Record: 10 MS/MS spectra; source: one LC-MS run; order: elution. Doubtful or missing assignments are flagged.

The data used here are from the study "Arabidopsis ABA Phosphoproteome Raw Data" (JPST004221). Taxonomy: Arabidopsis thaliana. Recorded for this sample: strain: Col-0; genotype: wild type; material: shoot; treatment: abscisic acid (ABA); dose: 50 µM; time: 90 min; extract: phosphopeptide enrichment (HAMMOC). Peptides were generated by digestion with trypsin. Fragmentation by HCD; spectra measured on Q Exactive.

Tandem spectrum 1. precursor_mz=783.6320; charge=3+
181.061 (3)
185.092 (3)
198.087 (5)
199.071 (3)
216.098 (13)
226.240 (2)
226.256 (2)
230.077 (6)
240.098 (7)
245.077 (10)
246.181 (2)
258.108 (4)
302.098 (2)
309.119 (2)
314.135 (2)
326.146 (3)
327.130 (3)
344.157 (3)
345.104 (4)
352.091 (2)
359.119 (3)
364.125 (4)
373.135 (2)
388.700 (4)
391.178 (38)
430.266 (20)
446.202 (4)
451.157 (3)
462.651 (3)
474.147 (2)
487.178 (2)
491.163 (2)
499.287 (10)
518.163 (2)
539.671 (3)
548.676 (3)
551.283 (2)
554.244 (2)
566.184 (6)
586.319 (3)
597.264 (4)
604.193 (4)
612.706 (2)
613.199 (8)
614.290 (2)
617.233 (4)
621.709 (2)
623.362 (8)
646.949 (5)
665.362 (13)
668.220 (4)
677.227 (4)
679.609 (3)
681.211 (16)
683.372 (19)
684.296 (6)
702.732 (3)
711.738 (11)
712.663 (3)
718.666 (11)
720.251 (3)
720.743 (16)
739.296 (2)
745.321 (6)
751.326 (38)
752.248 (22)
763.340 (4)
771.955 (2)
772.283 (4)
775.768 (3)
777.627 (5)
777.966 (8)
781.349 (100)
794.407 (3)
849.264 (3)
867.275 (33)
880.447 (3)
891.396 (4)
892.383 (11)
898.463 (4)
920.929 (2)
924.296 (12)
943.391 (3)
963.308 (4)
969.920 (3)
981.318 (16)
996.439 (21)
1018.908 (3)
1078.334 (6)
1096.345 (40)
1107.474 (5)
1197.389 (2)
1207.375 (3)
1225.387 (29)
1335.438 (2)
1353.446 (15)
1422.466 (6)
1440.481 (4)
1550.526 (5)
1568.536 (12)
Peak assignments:
y2 +VK	246.18
y4 +PS	430.27
y5 +S(ph)	597.26
y6 +S	684.30
y7 +P	781.35
y7 2+	391.18
y9 +SQ	996.44
b3 +(pyro)-QDH	364.13
b4 +S	451.16
b5 +D	566.18
b6 +D	681.21
b7 +A	752.25
b8 +D	867.28
b9 +G	924.30
b9 2+	462.65
b10 +G	981.32
b10 2+	491.16
b11 +D	1096.35
b11 2+	548.68
b12 +E	1225.39
b12 2+	613.20
b13 +Q	1353.45
b13 2+	677.23
b14 +S	1440.48
b14 2+	720.74
b15 +Q	1568.54
y5-H3PO4	499.29
y6-H3PO4	586.32
y7-H3PO4	683.37
y7-H2O	763.34
y8-H2O	891.40
y8-NH3	892.38
y8-H2O 2+	446.20
y9-H3PO4	898.46
y10-NH3	1107.47
y10-NH3 2+	554.24
b8-H2O	849.26
b10-H2O	963.31
b11-H2O	1078.33
b11-H2O 2+	539.67
b12-H2O	1207.38
b12-H2O 2+	604.19
b13-H2O	1335.44
b13-H2O 2+	668.22
b14-H2O	1422.47
b14-H2O 2+	711.74
b15-H2O	1550.53
b15-H2O 2+	775.77
a2	199.07
a12	1197.39
prec-H2O 3+	777.63
PS internal	185.09
QS-H2O internal	198.09
QS internal	216.10
DGG internal	230.08
EQ-H2O internal	240.10
DE internal	245.08
EQ internal	258.11
DDA internal	302.10
QSQ-H2O internal	326.15
QSQ internal	344.16
DGGD internal	345.10
PSS(ph) internal	352.09
DADG internal	359.12
DEQ internal	373.14
prec-H2O 3+ isotope	777.97
Rank 1: (pyro)-QDHSDDADGGDEQSQPSS(ph)PSVK [almost certain]
Molecular formula: C89H134N27O46P

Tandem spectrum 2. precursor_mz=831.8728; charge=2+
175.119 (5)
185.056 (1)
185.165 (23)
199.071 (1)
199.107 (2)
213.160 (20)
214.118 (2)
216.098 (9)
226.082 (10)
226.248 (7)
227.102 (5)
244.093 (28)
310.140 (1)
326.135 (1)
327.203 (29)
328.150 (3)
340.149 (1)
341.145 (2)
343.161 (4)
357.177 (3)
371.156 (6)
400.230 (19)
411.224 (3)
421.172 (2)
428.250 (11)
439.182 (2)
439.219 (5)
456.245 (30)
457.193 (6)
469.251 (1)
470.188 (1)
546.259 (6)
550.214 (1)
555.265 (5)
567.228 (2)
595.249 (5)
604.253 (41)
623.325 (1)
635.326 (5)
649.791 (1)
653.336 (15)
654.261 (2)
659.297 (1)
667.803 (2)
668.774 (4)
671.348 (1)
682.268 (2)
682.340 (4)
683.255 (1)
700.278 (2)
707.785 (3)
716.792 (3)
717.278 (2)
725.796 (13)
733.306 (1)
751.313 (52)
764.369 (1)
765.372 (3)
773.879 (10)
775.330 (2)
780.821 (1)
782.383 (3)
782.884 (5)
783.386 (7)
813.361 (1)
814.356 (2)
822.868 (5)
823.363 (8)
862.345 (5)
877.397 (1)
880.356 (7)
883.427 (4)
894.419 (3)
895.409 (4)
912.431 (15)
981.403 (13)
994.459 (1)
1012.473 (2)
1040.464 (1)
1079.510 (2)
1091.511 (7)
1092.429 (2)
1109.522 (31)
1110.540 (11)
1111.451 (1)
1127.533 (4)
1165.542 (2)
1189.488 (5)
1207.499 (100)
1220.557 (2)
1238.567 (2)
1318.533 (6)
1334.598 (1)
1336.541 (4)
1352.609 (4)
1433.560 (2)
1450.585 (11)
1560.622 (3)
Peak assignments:
y1 +R	175.12
y3 +PQ	400.23
y4 +S(ph)	567.23
y5 +S	654.26
y6 +P	751.31
y7 +E	880.36
y8 +T	981.40
y10 +PE	1207.50
y10 2+	604.25
y11 +E	1336.54
y11 2+	668.77
y12 +N	1450.59
y12 2+	725.80
y13 2+ +V	775.33
b2 +LV	213.16
b3 +N	327.20
b4 +E	456.25
b6 +PE	682.34
b7 +T	783.39
b8 +E	912.43
y4-H3PO4	469.25
y6-H3PO4	653.34
y6-H2O	733.31
y7-H3PO4	782.38
y7-H2O	862.35
y8-H3PO4	883.43
y9-H3PO4	1012.47
y9-H2O	1092.43
y10-H3PO4	1109.52
y10-H2O	1189.49
y10-H3PO4 2+	555.27
y10-H2O 2+	595.25
y11-H3PO4	1238.57
y11-H2O	1318.53
y12-H3PO4	1352.61
y12-NH3	1433.56
y12-H2O 2+	716.79
y12-NH3 2+	717.28
b4-NH3	439.22
b7-H2O	765.37
b8-H2O	894.42
b8-NH3	895.41
b11-H3PO4	1165.54
a2	185.17
a4	428.25
prec-H3PO4 2+	782.88
prec-H2O 2+	822.87
prec-NH3 2+	823.36
EP-CO internal	199.11
VN internal	214.12
NE-CO internal	216.10
NE-H2O internal	226.08
EP internal	227.10
NE internal	244.09
PET-H2O internal	310.14
PET internal	328.15
NEP internal	341.15
VNE internal	343.16
EPET internal	457.19
NEPE internal	470.19
Rank 1: LVNEPETEPSS(ph)PQR [almost certain]
Molecular formula: C66H108N19O29P

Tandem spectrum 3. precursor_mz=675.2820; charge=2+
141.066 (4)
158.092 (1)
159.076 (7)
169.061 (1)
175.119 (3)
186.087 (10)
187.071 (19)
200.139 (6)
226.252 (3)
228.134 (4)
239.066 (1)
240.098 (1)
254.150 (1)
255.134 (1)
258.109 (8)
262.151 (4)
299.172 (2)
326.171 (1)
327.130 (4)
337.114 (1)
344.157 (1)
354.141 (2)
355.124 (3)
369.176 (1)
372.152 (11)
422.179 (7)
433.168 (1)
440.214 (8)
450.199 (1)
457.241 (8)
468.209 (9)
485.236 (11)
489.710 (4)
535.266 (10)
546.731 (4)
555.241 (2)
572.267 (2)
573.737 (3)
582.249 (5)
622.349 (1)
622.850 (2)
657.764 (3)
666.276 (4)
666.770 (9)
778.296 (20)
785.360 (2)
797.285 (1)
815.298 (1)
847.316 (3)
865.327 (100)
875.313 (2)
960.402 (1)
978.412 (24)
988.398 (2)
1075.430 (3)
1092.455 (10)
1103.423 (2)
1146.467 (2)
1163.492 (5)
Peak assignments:
y1 +R	175.12
y2 +S	262.15
y3 +C(cam)	422.18
y4 +I	535.27
y5 +Y(ph)	778.30
y6 +S	865.33
y6 2+	433.17
y7 +I	978.41
y7 2+	489.71
y8 +N	1092.46
y8 2+	546.73
y9 +A	1163.49
y9 2+	582.25
b2 +GE	187.07
b3 +A	258.11
b4 +N	372.15
b5 +I	485.24
b6 +S	572.27
b7 +Y(ph)	815.30
y1-NH3	158.09
y6-H2O	847.32
y7-H2O	960.40
y8-NH3	1075.43
y9-NH3	1146.47
y9-NH3 2+	573.74
b2-H2O	169.06
b3-H2O	240.10
b4-H2O	354.14
b4-NH3	355.12
b5-NH3	468.21
b6-NH3	555.24
b7-H2O	797.29
a2	159.08
a4	344.16
a5	457.24
prec-H2O 2+	666.28
prec-NH3 2+	666.77
AN internal	186.09
NI-CO internal	200.14
NI internal	228.13
ANI internal	299.17
Rank 1: GEANISY(ph)IC(cam)SR [almost certain]
Molecular formula: C52H85N16O22PS

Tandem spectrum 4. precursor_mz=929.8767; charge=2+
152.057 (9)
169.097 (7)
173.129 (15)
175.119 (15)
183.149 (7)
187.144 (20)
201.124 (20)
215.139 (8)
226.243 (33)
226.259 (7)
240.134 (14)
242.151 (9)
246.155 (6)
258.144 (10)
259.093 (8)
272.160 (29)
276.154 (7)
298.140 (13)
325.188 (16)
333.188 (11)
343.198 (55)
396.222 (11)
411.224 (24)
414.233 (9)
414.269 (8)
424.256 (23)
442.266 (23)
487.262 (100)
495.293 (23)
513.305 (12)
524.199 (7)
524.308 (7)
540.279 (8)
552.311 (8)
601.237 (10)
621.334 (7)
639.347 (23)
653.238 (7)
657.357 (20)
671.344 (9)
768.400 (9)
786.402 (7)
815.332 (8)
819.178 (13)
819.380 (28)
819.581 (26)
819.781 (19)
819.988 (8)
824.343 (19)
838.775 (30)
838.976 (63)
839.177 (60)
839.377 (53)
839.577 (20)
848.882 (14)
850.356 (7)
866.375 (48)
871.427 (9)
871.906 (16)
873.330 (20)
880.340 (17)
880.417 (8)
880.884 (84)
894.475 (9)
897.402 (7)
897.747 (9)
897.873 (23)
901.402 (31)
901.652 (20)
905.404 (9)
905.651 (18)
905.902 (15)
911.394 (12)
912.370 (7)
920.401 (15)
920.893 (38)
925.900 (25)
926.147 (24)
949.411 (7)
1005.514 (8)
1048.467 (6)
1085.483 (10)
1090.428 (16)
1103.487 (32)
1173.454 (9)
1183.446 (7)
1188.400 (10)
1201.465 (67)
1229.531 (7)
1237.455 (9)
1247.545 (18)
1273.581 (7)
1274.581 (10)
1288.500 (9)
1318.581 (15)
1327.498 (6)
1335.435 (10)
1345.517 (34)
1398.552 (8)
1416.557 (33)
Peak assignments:
y1 +R	175.12
y3 +GT	333.19
y10	1188.40
y11 +M(ox)	1335.44
y15 2+	873.33
b4	411.22
b5 +I	524.31
b6 +M(ox)	671.34
y10-H3PO4	1090.43
y11-H3PO4	1237.46
y15-H3PO4 2+	824.34
a2	183.15
prec-H3PO4 2+	880.88
prec-CH4SO 2+	897.87
Rank 1: LPAEIM(ox)GEDS(ph)EEEGTR [highly likely]
Molecular formula: C71H116N19O35PS

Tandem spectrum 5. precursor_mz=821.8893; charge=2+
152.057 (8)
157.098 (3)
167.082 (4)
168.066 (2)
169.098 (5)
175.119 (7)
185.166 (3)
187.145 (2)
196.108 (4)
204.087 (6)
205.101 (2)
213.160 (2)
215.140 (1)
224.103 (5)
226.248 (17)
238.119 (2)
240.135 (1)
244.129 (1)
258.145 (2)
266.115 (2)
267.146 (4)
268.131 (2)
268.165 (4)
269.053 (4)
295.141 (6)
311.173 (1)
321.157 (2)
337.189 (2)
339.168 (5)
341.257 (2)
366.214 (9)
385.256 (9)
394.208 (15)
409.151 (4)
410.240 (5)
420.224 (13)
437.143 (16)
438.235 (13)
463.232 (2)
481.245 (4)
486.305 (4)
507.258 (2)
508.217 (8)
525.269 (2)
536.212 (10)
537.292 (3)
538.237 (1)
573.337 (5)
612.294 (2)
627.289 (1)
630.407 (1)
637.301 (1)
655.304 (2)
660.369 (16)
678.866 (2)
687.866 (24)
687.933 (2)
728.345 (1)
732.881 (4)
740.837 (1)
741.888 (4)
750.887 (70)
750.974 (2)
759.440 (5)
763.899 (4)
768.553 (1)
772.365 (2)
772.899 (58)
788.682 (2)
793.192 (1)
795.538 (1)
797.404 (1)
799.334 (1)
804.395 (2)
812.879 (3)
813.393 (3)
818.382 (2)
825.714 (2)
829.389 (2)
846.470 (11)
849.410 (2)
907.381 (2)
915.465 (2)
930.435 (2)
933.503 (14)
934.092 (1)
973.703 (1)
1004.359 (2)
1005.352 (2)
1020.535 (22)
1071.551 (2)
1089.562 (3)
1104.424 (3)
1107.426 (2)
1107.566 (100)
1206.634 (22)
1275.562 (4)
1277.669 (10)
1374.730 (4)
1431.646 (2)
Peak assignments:
y1 +R	175.12
y3 +PL	385.26
y4 +T	486.31
y5 +S	573.34
y6 +S	660.37
y7 +V	759.44
y8 +S	846.47
y9 +S	933.50
y10 +S	1020.54
y11 +S	1107.57
y12 +V	1206.63
y13 +A	1277.67
y14 +P	1374.73
y14 2+	687.87
b2 +TS(ph)	269.05
b4 +PA	437.14
b5 +V	536.21
y11-H2O	1089.56
y14-H2O 2+	678.87
b3-H3PO4	268.13
b4-H3PO4	339.17
b5-H3PO4	438.24
b6-H3PO4	525.27
b7-H3PO4	612.29
a4	409.15
a5	508.22
prec-H3PO4 2+	772.90
prec-H2O 2+	812.88
PA internal	169.10
AVS-H2O internal	240.14
AVS internal	258.15
PAV internal	268.17
Rank 1: TS(ph)PAVSSSSVSSTPLR [more likely than not] / T(ph)SPAVSSSSVSSTPLR [less likely]
Positional isomers that this scan does not fully resolve.

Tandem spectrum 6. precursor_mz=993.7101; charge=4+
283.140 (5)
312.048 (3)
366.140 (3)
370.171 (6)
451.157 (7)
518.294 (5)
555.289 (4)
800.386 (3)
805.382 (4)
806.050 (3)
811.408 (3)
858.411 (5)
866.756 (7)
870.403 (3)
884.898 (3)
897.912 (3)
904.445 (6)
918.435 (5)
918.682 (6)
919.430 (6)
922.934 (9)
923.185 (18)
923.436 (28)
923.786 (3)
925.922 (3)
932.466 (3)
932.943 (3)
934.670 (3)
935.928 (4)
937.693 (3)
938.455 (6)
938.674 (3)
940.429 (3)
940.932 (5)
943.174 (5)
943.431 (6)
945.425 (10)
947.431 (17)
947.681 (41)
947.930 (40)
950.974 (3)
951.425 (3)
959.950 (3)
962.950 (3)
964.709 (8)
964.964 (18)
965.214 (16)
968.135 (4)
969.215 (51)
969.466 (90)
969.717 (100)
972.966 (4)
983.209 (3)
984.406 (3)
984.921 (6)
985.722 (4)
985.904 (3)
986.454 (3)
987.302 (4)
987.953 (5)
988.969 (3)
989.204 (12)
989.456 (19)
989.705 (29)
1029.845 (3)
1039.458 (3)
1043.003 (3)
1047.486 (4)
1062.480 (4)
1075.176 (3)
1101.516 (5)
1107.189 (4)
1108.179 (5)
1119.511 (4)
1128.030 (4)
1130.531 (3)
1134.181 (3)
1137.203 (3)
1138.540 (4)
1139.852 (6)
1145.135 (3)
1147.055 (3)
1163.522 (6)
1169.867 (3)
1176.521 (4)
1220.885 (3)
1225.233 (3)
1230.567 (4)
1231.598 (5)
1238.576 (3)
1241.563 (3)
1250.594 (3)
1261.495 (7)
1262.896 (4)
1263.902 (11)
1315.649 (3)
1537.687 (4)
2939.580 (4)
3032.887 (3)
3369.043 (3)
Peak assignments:
y4	518.29
y11	1261.50
y17 2+	940.43
y21 2+	1176.52
y31 3+	1139.85
y34 3+ +GQS	1230.57
y35 3+ +P	1262.90
y35 4+	947.43
b6	555.29
b13	1250.59
b18 2+	925.92
b22 2+	1147.06
b25 3+ +PAH	866.76
b26 3+ +L	904.45
y10-H3PO4	1062.48
y11-H3PO4	1163.52
y18-H2O 2+	987.95
b22-NH3 2+	1138.54
prec-H3PO4 4+	969.22
prec-H2O 4+	989.20
prec-NH3 4+	989.46
y17 2+ isotope	940.93
y35 4+ isotope	947.68
y35 4+ 2nd isotope	947.93
prec-H3PO4 4+ isotope	969.47
prec-H3PO4 4+ 2nd isotope	969.72
prec-NH3 4+ isotope	989.71
Rank 1: GKPGQSPGPVSEENQKDDEILSPAHLTGESS(ph)SDKENK [less likely] / GKPGQSPGPVSEENQKDDEILSPAHLTGES(ph)SSDKENK [less likely] / GKPGQSPGPVSEENQKDDEILSPAHLTGESSS(ph)DKENK [less likely]
Positional isomers that this scan does not fully resolve.

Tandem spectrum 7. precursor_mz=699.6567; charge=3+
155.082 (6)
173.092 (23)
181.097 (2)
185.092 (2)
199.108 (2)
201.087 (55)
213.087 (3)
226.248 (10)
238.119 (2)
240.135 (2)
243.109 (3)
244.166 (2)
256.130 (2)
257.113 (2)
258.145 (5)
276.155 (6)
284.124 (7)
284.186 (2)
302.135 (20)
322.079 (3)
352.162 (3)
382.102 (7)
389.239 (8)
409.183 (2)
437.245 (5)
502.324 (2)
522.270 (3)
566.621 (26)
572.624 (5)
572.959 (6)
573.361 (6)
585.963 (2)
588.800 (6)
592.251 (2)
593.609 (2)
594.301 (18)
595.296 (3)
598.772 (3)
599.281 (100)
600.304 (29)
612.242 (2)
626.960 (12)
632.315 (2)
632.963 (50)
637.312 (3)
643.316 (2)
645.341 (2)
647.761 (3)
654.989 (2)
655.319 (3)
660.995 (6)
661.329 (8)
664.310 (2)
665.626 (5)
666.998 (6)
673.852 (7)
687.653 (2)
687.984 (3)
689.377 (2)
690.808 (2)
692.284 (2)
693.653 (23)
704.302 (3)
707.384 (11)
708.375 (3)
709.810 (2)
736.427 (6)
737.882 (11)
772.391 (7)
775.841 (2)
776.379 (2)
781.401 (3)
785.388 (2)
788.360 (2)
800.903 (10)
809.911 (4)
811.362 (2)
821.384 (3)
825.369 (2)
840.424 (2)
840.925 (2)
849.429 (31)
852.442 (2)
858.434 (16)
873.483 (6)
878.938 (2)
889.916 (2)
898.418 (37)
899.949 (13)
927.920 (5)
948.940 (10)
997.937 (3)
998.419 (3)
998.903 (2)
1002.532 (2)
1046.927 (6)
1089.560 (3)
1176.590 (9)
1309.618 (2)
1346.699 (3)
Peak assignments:
y2 +EK	276.16
y3 +L	389.24
y4 +I	502.32
y5 +A	573.36
y6 +Y	736.43
y7 +H	873.48
y7 2+	437.25
y8 +E	1002.53
y9 +S	1089.56
y10 +S	1176.59
y10 2+	588.80
y11 2+ +I	645.34
y12 +G	1346.70
y12 2+	673.85
y14 2+ +GA	737.88
y15 2+ +S(ph)	821.38
y17 2+ +PG	898.42
y17 3+	599.28
y18 2+ +T	948.94
y18 3+	632.96
b2 +AE	201.09
b3 +T	302.14
y2-H2O	258.15
y15-H3PO4 2+	772.39
y16-H3PO4 2+	800.90
y17-H3PO4 2+	849.43
y18-H3PO4 2+	899.95
b3-H2O	284.12
a2	173.09
prec-H3PO4 3+	667.00
prec-H2O 3+	693.65
PG internal	155.08
TP-H2O internal	181.10
TP internal	199.11
TPG-H2O internal	238.12
TPG internal	256.13
PGS(ph) internal	322.08
Rank 1: AETPGS(ph)GAGISSEHYAILEK [almost certain]
Molecular formula: C87H138N23O35P

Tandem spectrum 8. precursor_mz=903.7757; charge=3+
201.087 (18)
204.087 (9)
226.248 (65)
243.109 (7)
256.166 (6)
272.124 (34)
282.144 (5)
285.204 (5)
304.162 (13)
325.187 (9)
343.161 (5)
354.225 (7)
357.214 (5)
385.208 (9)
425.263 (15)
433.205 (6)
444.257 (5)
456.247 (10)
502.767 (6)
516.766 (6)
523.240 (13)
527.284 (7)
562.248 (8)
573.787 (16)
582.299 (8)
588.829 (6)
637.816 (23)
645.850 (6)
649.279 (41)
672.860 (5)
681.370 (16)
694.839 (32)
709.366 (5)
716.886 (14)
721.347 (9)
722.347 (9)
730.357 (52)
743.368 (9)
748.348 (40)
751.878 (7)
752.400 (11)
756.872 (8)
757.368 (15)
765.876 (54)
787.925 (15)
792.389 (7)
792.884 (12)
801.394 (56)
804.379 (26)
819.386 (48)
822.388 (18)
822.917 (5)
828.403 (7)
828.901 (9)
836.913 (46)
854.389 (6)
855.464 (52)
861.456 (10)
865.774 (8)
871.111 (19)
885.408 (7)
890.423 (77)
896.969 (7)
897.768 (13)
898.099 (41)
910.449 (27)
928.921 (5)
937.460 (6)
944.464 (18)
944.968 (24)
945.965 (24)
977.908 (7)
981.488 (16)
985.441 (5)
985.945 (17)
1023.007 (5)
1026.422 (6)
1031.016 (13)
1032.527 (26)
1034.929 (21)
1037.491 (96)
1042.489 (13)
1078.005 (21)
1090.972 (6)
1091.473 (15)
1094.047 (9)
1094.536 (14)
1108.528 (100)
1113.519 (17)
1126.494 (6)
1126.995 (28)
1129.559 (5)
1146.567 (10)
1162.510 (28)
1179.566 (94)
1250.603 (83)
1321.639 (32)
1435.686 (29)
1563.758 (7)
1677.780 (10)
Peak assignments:
y2 +ER	304.16
y3 +E	433.21
y4 +E	562.25
y5 +S	649.28
y6 +V	748.35
y7 +A	819.39
y8 +A	890.42
y9 +F	1037.49
y10 +A	1108.53
y11 +A	1179.57
y12 +A	1250.60
y13 +A	1321.64
y14 +N	1435.69
y16 +NQ	1677.78
y18 2+ +PI	944.46
y21 2+ +PTT	1094.05
y22 2+ +A	1129.56
b2 +KR	285.20
b4 +S(ph)A	523.24
b6 +PT	721.35
b7 +T	822.39
b9 +PI	1032.53
b9 2+	516.77
b10 +N	1146.57
b10 2+	573.79
b11 2+ +Q	637.82
b12 2+ +N	694.84
b13 2+ +A	730.36
b14 2+ +A	765.88
b15 2+ +A	801.39
b16 2+ +A	836.91
b17 2+ +F	910.45
b18 2+ +A	945.97
b19 2+ +A	981.49
b20 2+ +V	1031.02
b3-H3PO4	354.23
b4-H3PO4	425.26
b7-H2O	804.38
b11-H3PO4 2+	588.83
b12-H3PO4 2+	645.85
b13-H3PO4 2+	681.37
b14-H3PO4 2+	716.89
b14-H2O 2+	756.87
b14-NH3 2+	757.37
b15-H3PO4 2+	752.40
b15-H2O 2+	792.39
b15-NH3 2+	792.88
b16-H3PO4 2+	787.93
b16-NH3 2+	828.40
b17-H3PO4 2+	861.46
b18-NH3 2+	937.46
prec-H3PO4 3+	871.11
prec-H2O 3+	897.77
prec-NH3 3+	898.10
NQ internal	243.11
PIN internal	325.19
b16-NH3 2+ isotope	828.90
y18 2+ isotope	944.97
Rank 1: KRS(ph)APTTPINQNAAAAFAAVSEEER [almost certain]
Molecular formula: C111H182N35O42P

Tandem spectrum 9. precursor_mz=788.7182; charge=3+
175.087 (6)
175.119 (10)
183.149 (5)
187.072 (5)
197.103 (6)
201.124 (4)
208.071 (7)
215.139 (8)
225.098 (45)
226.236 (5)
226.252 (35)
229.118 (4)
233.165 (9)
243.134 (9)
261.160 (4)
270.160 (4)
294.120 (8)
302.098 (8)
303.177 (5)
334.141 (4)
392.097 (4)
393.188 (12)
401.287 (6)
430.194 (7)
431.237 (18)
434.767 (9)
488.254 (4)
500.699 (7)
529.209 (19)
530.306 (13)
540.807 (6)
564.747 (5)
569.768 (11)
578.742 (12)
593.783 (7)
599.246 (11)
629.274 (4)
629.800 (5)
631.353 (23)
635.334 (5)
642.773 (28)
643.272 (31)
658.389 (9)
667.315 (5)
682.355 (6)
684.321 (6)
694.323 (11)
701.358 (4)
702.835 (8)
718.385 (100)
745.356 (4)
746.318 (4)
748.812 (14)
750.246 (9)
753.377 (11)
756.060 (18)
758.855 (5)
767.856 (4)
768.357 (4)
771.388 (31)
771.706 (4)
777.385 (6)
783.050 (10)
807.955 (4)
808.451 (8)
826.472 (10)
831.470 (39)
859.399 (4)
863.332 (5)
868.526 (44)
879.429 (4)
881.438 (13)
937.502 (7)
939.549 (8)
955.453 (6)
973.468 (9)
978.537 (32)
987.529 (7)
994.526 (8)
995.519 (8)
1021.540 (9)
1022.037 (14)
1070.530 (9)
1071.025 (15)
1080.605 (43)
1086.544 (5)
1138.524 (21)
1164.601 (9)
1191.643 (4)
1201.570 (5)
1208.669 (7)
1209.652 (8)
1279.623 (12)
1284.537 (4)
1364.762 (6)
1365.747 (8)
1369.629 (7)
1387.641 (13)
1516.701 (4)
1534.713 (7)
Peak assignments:
y1 +R	175.12
y3 +IL	401.29
y6 +AAD	658.39
y8 +PI	868.53
y8 2+	434.77
y10 +PD	1080.61
y10 2+	540.81
y11 +Q	1208.67
y13 +GV	1364.76
y15 2+ +LH	807.96
y18 2+ +SGD	937.50
y20 2+ +S(ph)V	1070.53
b2 +SH	225.10
b3 +S(ph)	392.10
b7	750.25
b8 +L	863.33
b9 2+ +H	500.70
b10 2+ +G	529.21
b11 2+ +V	578.74
b12 +Q	1284.54
b12 2+	642.77
b14 2+ +PD	748.81
y11-NH3	1191.64
y20-H3PO4 2+	1021.54
b3-H3PO4	294.12
b4-H3PO4	393.19
b12-H3PO4 2+	593.78
a2	197.10
prec-H3PO4 3+	756.06
b12 2+ isotope	643.27
y15 2+ isotope	808.45
y20-H3PO4 2+ isotope	1022.04
y20 2+ isotope	1071.03
Rank 1: SHS(ph)VSGDLHGVQPDPIAADILR [highly likely]
Molecular formula: C98H159N30O36P

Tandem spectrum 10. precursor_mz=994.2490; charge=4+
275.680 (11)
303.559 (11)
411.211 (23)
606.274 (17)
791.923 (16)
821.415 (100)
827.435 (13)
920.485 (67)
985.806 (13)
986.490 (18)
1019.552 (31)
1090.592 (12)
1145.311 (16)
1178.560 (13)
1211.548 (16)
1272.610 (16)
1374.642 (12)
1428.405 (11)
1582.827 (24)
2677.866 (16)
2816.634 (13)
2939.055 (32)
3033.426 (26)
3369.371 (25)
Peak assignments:
y7	821.42
y7 2+	411.21
y8 +V	920.49
y9 +V	1019.55
y10 +A	1090.59
b15	1582.83
b15 2+	791.92
b23-NH3 2+	1178.56
Rank 1: LGSEILNGVLYHSAQPGPSSS(ph)PTAVLNNAVVPYVETGR [less likely] / LGSEILNGVLYHSAQPGPSS(ph)SPTAVLNNAVVPYVETGR [less likely] / LGSEILNGVLYHSAQPGPS(ph)SSPTAVLNNAVVPYVETGR [less likely]
Positional isomers that this scan does not fully resolve.